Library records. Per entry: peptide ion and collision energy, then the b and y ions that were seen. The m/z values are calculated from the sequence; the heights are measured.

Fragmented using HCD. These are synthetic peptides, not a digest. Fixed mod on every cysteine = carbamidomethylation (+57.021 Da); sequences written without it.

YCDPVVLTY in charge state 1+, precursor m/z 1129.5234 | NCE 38
(182.081, 5) y1
(283.129, 11) y2
(324.101, 40) b2
(439.128, 100) b3
(536.181, 17) b4
(635.249, 14) b5
(734.318, 5) b6
(847.402, 1) b7

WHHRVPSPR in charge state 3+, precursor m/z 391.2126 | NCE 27
(175.119, 5) y1
(228.632, 3) y4^2
(272.172, 4) y2
(309.156, 7) b4^2
(324.146, 19) b2
(356.217, 8) y6^2
(358.691, 3) b5^2
(359.204, 3) y3
(424.746, 100) y7^2
(456.257, 19) y4
(493.276, 62) y8^2
(555.325, 4) y5
(716.374, 1) b5

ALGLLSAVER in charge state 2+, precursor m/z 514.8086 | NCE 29
(175.119, 7) y1
(185.128, 30) b2
(242.150, 44) b3
(304.162, 3) y2
(337.695, 3) y6^2
(355.234, 26) b4
(403.230, 7) y3
(422.748, 1) y8^2
(468.318, 4) b5
(474.267, 17) y4
(479.290, 2) y9^2
(555.350, 1) b6
(561.299, 87) y5
(626.387, 1) b7
(674.383, 95) y6
(787.467, 11) y7
(844.489, 100) y8
(957.573, 1) y9